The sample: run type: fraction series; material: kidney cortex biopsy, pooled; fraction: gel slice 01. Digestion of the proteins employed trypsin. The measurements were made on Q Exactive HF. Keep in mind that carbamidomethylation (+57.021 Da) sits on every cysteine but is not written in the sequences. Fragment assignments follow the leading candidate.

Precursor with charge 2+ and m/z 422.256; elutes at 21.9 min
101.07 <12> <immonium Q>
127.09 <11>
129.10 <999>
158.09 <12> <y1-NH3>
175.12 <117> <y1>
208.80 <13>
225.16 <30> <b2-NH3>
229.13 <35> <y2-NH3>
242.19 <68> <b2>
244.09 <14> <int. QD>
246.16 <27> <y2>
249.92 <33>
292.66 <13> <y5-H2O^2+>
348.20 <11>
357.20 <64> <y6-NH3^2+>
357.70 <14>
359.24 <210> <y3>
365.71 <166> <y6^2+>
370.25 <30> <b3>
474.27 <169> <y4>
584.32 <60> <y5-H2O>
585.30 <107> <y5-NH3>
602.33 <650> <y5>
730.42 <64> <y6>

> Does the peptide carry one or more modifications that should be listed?
No, nothing to report.

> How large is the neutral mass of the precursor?
That works out to 842.497 Da: (m/z − 1.00728) × 2.

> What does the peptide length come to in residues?
7 residues.

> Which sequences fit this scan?
LKQDIAR, confident, 99%

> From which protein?
Microtubule-actin cross-linking factor 1, isoforms 1/2/3/4/5 (MACF1, Q9UPN3), residues 4158 to 4164.